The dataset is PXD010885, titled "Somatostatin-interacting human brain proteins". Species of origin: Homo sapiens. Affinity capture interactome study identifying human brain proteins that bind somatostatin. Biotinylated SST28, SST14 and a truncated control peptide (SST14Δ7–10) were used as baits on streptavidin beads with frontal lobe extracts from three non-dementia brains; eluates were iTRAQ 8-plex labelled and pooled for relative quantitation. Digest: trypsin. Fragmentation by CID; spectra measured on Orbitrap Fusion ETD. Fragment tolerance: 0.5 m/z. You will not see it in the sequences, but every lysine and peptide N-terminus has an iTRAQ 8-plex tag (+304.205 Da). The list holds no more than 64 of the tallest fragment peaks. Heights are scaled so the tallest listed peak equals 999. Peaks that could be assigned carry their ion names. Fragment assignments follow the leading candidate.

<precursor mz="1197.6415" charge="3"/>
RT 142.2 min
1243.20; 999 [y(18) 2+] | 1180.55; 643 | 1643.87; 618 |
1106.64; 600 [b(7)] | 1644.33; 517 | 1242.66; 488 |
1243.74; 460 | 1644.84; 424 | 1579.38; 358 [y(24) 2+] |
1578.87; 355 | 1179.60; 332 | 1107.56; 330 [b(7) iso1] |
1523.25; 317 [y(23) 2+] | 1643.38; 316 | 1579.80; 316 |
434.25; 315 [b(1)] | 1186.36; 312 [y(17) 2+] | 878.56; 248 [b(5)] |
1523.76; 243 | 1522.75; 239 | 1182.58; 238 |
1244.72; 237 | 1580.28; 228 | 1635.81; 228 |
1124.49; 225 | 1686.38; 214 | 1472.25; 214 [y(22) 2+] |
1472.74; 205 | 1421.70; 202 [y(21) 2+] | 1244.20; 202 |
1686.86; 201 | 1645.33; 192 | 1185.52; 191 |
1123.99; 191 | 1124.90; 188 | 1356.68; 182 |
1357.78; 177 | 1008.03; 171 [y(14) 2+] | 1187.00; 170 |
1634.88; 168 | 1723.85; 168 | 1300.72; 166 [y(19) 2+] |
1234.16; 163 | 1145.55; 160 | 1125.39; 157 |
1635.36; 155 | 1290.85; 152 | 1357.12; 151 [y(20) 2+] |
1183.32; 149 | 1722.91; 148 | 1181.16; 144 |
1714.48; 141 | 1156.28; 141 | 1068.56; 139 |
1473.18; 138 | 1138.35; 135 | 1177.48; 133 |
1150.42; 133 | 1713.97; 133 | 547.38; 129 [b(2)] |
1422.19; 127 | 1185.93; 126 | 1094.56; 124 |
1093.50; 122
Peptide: ELTTEIDNNIEQ(deam)ISSYKSEITELRR, 35%; or ELTTEIDN(deam)NIEQISSYKSEITELRR, 25%; or ELTTEIDNNIEQISSYKSEITELRR via the M+1 peak, 10%; or ELTTEIDNN(deam)IEQISSYKSEITELRR, 10%; or other, 20%